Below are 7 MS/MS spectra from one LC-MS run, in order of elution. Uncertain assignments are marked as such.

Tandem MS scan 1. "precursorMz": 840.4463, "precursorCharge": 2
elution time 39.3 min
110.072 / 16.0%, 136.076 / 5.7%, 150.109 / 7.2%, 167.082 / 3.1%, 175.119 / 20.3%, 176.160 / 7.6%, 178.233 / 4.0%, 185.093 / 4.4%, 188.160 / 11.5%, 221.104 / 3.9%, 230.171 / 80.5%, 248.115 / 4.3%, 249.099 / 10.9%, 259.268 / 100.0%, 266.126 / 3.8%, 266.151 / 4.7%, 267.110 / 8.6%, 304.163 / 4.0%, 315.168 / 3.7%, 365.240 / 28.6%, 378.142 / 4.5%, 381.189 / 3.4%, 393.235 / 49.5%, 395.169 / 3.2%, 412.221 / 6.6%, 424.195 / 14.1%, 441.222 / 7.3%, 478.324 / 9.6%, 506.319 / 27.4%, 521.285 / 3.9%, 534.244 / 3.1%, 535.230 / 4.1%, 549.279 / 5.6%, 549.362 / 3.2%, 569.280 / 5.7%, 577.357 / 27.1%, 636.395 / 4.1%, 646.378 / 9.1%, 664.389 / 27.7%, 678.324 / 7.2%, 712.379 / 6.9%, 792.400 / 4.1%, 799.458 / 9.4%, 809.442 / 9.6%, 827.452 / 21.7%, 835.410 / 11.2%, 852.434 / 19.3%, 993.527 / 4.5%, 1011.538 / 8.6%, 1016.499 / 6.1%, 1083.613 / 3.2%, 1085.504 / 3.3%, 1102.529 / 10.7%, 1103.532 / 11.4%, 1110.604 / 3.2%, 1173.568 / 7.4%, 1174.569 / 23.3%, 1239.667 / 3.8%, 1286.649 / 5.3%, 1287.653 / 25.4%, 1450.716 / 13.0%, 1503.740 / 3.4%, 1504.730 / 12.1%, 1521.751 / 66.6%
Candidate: (tmt)-YLASYPSVQHER isolated at M+1
Est. probability: 99%
Molecular formula: C73[13C]4H116N19[15N]O22
Calculated monoisotopic mass: 1677.8678 Da
Matched intensity: 67%
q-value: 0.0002
Organism: Bacillus subtilis
Marked peaks: 175.119 = y_1, 304.163 = y_2, 441.222 = y_3, 569.280 = y_4, 852.434 = y_7, 1102.529 = y_9, 1173.568 = y_10, 1286.649 = y_11, 393.235 = b_1, 506.319 = b_2, 577.357 = b_3, 664.389 = b_4, 827.452 = b_5, 1011.538 = b_7, 1110.604 = b_8, 424.195 = y_3-NH3, 835.410 = y_7-NH3, 1085.504 = y_9-NH3, 646.378 = b_4-H2O, 809.442 = b_5-H2O, 993.527 = b_7-H2O, 365.240 = a_1, 478.324 = a_2, 549.362 = a_3, 636.395 = a_4, 799.458 = a_5, 167.082 = int. PS-H2O, 185.093 = int. PS, 249.099 = int. HE-H2O, 266.126 = int. QH, 267.110 = int. HE, 315.168 = int. SVQ, 395.169 = int. QHE, 412.221 = int. PSVQ, 549.279 = int. PSVQH, 678.324 = int. PSVQHE, 110.072 = immonium H, 136.076 = immonium Y, 230.171 = intact tag, 1103.532 = y_9 isotope, 1174.569 = y_10 isotope, 1287.653 = y_11 isotope

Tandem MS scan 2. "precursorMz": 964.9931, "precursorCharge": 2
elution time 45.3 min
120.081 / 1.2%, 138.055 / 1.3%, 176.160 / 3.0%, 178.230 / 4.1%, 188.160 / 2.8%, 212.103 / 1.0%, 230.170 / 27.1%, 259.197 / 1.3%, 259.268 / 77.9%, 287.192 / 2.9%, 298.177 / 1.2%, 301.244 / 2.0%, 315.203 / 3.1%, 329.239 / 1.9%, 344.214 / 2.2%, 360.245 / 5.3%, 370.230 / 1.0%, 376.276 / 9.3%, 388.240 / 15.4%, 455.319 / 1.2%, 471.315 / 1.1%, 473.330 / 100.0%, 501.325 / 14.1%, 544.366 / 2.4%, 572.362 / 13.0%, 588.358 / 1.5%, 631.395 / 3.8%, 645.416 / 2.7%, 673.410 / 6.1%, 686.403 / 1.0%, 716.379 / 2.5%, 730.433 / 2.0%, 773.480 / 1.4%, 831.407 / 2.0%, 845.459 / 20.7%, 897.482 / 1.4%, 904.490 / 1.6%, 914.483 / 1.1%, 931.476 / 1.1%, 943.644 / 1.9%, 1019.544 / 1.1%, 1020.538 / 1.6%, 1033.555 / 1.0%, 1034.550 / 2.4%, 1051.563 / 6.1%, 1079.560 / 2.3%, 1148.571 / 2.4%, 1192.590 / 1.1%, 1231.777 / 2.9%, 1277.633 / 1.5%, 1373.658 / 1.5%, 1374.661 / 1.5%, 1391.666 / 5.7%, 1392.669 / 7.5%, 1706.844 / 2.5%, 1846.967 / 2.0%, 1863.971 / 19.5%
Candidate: (tmt)-GTIATGDSFM(ox)NDPK(tmt) isolated at M+1
Est. probability: 90%
Competing matches: (tmt)-GTIATGDSFM(ox)N(deam)DPK(tmt) 10%
Either deamidation, or the instrument picked a heavier isotope.
Molecular formula: C77[13C]8H136N18[15N]2O28S
Calculated monoisotopic mass: 1926.9763 Da
Matched intensity: 61%
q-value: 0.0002
Organism: Bacillus subtilis
Marked peaks (first sequence): 376.276 = y_1, 473.330 = y_2, 588.358 = y_3, 287.192 = b_1, 388.240 = b_2, 501.325 = b_3, 572.362 = b_4, 673.410 = b_5, 730.433 = b_6, 845.459 = b_7, 1079.560 = b_9, 455.319 = y_2-H2O, 1019.544 = y_7-CH4SO, 370.230 = b_2-H2O, 914.483 = b_8-H2O, 1391.666 = b_12-CH4SO, 259.197 = a_1, 360.245 = a_2, 544.366 = a_4, 645.416 = a_5, 1051.563 = a_9, 120.081 = immonium F, 230.170 = intact tag, 1392.669 = b_12-CH4SO isotope

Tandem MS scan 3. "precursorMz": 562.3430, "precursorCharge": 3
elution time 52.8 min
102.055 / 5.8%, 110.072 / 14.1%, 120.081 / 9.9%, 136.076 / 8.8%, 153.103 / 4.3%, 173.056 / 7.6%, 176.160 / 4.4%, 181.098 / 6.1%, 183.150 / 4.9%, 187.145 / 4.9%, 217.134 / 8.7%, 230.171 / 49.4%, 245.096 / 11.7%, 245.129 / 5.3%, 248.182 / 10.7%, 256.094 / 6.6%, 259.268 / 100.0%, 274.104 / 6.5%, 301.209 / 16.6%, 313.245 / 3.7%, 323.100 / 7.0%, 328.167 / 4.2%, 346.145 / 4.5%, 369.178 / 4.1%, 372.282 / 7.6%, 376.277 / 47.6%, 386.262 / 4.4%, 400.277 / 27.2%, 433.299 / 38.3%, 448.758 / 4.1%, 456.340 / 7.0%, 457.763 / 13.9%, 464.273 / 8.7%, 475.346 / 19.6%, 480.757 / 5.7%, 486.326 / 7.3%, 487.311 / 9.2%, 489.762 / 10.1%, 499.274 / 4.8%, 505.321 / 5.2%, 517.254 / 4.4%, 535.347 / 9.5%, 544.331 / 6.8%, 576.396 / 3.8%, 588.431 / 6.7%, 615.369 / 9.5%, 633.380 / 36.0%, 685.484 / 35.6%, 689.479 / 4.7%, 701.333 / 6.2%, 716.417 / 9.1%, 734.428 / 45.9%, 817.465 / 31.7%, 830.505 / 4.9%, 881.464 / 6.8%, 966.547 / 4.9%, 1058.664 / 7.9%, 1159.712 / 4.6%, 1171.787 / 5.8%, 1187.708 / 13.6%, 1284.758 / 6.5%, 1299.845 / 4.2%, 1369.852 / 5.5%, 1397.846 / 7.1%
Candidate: (tmt)-HPK(tmt)TEQEK(tmt) isolated at M+1
Est. probability: 95%
Molecular formula: C66[13C]12H129N16[15N]3O21
Calculated monoisotopic mass: 1682.9924 Da
Matched intensity: 23%
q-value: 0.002
Organism: Bacillus subtilis
Marked peaks: 376.277 = y_1, 505.321 = y_2, 633.380 = y_3, 464.273 = b_2, 487.311 = y_2-H2O, 615.369 = y_3-H2O, 102.055 = immonium E, 110.072 = immonium H, 230.171 = intact tag

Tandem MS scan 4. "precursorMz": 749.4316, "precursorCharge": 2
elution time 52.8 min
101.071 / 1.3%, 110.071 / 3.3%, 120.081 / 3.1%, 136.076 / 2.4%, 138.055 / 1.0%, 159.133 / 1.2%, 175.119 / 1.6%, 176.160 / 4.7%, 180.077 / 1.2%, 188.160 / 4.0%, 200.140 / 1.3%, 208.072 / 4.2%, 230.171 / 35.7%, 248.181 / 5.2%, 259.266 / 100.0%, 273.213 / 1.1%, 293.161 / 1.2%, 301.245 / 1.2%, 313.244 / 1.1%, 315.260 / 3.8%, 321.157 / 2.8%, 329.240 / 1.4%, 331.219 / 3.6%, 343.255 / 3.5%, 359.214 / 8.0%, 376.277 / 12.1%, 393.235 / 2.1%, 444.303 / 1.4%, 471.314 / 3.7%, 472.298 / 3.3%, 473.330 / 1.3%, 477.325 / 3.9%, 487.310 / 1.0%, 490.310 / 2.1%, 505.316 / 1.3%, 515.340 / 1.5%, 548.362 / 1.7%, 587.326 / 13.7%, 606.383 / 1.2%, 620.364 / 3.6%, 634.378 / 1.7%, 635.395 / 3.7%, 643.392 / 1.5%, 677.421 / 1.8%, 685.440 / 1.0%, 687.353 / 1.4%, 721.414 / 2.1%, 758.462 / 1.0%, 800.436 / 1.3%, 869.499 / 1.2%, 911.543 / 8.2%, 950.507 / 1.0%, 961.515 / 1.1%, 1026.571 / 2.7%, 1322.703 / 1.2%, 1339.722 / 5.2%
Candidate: (tmt)-ELN(deam)YISATK(tmt)
Est. probability: 99%
Molecular formula: C62[13C]8H114N12[15N]2O21
Calculated monoisotopic mass: 1496.8492 Da
Matched intensity: 35%
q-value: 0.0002
Organism: Bacillus subtilis
Marked peaks: 376.277 = y_1, 477.325 = y_2, 548.362 = y_3, 635.395 = y_4, 911.543 = y_6, 1026.571 = y_7, 359.214 = b_1, 472.298 = b_2, 587.326 = b_3, 950.507 = b_6, 331.219 = a_1, 444.303 = a_2, 136.076 = immonium Y, 230.171 = intact tag

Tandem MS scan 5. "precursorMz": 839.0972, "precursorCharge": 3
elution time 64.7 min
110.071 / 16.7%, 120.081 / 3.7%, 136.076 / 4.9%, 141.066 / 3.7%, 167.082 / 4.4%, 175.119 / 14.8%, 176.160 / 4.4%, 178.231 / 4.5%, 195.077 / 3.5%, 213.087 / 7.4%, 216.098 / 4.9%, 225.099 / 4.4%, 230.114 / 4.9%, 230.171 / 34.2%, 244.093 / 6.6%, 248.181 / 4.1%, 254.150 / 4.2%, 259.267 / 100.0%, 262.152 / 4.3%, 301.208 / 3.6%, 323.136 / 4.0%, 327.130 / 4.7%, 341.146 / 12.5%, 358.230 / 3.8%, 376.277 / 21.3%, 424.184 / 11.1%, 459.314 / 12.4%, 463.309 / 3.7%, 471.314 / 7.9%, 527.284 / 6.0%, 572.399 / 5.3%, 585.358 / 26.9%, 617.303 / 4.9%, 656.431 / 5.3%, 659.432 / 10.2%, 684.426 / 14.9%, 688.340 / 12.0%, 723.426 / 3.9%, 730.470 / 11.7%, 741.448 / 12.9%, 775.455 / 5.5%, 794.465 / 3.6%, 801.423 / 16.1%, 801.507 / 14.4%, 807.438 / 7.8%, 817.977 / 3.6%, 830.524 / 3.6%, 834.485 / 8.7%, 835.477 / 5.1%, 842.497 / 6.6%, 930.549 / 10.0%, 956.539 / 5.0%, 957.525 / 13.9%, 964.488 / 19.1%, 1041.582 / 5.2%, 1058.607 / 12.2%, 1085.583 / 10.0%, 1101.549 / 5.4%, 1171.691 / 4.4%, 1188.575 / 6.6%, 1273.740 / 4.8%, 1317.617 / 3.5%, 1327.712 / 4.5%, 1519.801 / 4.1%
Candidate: (tmt)-AGLNVGTN(deam)QLESHYLAGGNVDR
Est. probability: 80%
Competing matches: (tmt)-AGLNVGTNQ(deam)LESHYLAGGNVDR 20%
Too few site-determining ions to place the modification firmly.
Organism: Bacillus subtilis
Marked peaks (first sequence): 175.119 = y_1, 617.303 = y_6, 688.340 = y_7, 801.423 = y_8, 964.488 = y_9, 1101.549 = y_10, 1188.575 = y_11, 1317.617 = y_12, 301.208 = b_1, 358.230 = b_2, 471.314 = b_3, 585.358 = b_4, 684.426 = b_5, 741.448 = b_6, 842.497 = b_7, 957.525 = b_8, 1085.583 = b_9, 1327.712 = b_11, 656.431 = a_5, 110.071 = immonium H, 136.076 = immonium Y, 230.171 = intact tag

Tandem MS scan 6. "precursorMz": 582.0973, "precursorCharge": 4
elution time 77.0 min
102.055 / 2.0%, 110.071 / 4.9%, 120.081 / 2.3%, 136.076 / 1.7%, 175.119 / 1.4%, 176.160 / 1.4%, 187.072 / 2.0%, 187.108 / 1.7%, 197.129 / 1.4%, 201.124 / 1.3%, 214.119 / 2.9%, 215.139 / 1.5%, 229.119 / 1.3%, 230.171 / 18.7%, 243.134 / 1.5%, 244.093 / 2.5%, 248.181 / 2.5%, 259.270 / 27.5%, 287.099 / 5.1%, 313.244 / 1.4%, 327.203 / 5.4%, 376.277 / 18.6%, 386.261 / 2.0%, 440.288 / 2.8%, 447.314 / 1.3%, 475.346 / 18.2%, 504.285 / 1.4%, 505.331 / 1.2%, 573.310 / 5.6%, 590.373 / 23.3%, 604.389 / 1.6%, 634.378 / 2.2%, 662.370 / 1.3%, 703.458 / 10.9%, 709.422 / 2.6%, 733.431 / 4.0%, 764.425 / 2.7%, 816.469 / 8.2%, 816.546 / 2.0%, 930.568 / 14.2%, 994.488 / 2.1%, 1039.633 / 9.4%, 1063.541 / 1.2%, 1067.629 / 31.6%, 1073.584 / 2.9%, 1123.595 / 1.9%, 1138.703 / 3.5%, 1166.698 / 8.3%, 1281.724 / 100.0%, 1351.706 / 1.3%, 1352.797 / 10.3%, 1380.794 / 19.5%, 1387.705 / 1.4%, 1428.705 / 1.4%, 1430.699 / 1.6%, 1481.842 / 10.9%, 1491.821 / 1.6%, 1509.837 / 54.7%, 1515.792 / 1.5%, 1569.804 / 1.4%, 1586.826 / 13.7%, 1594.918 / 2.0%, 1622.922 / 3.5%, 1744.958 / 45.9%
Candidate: (tmt)-VEDK(tmt)HVDVEIIN(deam)VK(tmt)
Est. probability: 50%
Competing matches: (tmt)-VEDK(tmt)HVDVEILN(deam)VK(tmt) 50%
I/L variants: identical fragment masses.
Marked peaks (first sequence): 376.277 = y_1, 475.346 = y_2, 590.373 = y_3, 703.458 = y_4, 816.546 = y_5, 573.310 = b_3, 930.568 = b_4, 1067.629 = b_5, 1166.698 = b_6, 1281.724 = b_7, 1380.794 = b_8, 1509.837 = b_9, 1622.922 = b_10, 1491.821 = b_9-H2O, 1039.633 = a_5, 1138.703 = a_6, 1352.797 = a_8, 1481.842 = a_9, 1594.918 = a_10, 201.124 = int. VE-CO, 215.139 = int. EI-CO, 229.119 = int. VE, 243.134 = int. EI, 709.422 = int. DK(tmt)HV, 102.055 = immonium E, 110.071 = immonium H, 230.171 = intact tag

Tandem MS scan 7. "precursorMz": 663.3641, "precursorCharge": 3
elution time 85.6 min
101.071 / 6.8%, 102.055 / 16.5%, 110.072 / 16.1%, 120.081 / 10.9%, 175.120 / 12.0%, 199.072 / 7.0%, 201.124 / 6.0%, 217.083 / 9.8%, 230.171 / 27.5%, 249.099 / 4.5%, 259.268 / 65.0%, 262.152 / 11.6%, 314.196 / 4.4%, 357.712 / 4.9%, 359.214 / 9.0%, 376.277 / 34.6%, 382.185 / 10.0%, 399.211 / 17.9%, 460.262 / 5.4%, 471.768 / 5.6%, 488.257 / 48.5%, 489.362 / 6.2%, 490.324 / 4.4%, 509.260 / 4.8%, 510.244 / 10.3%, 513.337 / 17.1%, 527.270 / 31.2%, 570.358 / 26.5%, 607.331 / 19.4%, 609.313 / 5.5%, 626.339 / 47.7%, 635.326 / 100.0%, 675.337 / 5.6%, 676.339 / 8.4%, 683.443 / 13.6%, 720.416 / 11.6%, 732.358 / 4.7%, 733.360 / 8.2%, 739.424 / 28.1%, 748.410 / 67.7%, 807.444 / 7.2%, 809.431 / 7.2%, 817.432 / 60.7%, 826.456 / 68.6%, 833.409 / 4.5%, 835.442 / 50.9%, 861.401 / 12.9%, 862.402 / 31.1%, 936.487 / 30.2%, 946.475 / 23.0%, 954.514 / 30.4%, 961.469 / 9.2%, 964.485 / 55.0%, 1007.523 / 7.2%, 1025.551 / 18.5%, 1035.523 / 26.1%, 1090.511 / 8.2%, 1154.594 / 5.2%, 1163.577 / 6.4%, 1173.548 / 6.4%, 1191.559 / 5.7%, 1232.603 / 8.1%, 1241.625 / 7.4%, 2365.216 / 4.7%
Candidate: (tmt)-MNAEGEVETILGHK(tmt) isolated at M+2
Est. probability: 90%
Molecular formula: C80[13C]8H146N20[15N]2O27S
Calculated monoisotopic mass: 1985.0658 Da
Matched intensity: 18%
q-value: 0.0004
Organism: Bacillus subtilis
Marked peaks: 376.277 = y_1, 513.337 = y_2, 570.358 = y_3, 683.443 = y_4, 675.337 = b_4, 732.358 = b_5, 861.401 = b_6, 833.409 = a_6, 102.055 = immonium E, 110.072 = immonium H, 230.171 = intact tag, 676.339 = b_4 isotope, 733.360 = b_5 isotope, 862.402 = b_6 isotope

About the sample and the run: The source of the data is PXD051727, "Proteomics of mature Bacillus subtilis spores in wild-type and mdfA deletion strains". The sample originates from Bacillus subtilis PY79. Sample conditions: strain: PY79; material: mature spores; extract: high pH reversed-phase peptide fraction; fraction: 3. enzyme=trypsin. Which instrument? Orbitrap Fusion.